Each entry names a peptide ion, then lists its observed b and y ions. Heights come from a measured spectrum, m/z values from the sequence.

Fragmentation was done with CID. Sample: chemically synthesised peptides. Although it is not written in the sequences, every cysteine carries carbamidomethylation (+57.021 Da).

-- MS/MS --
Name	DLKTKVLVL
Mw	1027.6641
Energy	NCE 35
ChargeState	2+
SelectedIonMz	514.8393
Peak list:
229.118 = 0.15 "b2" | 231.170 = 0.15 "y2" | 343.216 = 0.02 "b6 2+" | 344.254 = 0.02 "y3" | 357.213 = 0.05 "b3"
399.758 = 0.04 "b7 2+" | 400.784 = 0.64 "y7 2+" | 443.323 = 0.02 "y4" | 449.292 = 0.63 "b8 2+" | 457.326 = 1.00 "y8 2+"
458.261 = 0.54 "b4" | 571.418 = 0.09 "y5" | 586.356 = 0.07 "b5" | 672.465 = 0.47 "y6" | 685.424 = 0.15 "b6"
798.508 = 0.25 "b7" | 800.560 = 0.19 "y7" | 897.577 = 0.11 "b8"

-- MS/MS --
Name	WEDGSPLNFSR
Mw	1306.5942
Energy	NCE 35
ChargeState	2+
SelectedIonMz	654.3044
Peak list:
262.151 = 0.05 "y2" | 316.129 = 0.18 "b2" | 367.203 = 0.02 "y6 2+" | 409.219 = 0.09 "y3" | 410.719 = 0.01 "y7 2+"
431.156 = 0.07 "b3" | 488.178 = 0.03 "b4" | 523.262 = 0.12 "y4" | 575.210 = 0.19 "b5" | 636.346 = 0.31 "y5"
733.399 = 1.00 "y6" | 785.346 = 0.03 "b7" | 820.431 = 0.10 "y7" | 877.453 = 0.20 "y8" | 899.389 = 0.03 "b8"
992.480 = 0.80 "y9" | 1046.458 = 0.03 "b9" | 1121.522 = 0.06 "y10" | 1133.490 = 0.01 "b10"

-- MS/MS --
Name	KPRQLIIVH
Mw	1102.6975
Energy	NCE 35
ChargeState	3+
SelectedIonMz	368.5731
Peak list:
156.077 = 0.29 "y1" | 255.145 = 0.04 "y2" | 312.203 = 0.03 "b5 2+" | 425.287 = 0.07 "b7 2+" | 439.782 = 0.02 "y7 2+"
474.821 = 0.14 "b8 2+" | 481.313 = 0.03 "y4" | 488.309 = 1.00 "y8 2+" | 722.456 = 0.01 "y6"

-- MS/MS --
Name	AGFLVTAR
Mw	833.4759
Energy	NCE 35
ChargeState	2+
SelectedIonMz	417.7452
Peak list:
129.066 = 0.02 "b2" | 175.119 = 0.05 "y1" | 246.156 = 0.11 "y2" | 276.134 = 0.24 "b3" | 347.204 = 0.61 "y3"
353.716 = 0.44 "y6 2+" | 382.227 = 0.05 "y7 2+" | 389.218 = 0.60 "b4" | 446.272 = 1.00 "y4" | 488.287 = 0.48 "b5"
559.356 = 0.45 "y5" | 589.334 = 0.08 "b6" | 660.372 = 0.03 "b7" | 706.425 = 0.06 "y6" | 763.446 = 0.01 "y7"

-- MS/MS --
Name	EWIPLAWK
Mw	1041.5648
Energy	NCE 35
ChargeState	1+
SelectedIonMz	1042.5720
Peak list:
316.129 = 0.10 "b2" | 333.192 = 0.18 "y2" | 429.213 = 0.08 "b3" | 517.313 = 0.61 "y4" | 526.266 = 0.18 "b4"
614.366 = 0.12 "y5" | 710.387 = 1.00 "b6" | 913.529 = 0.14 "y7"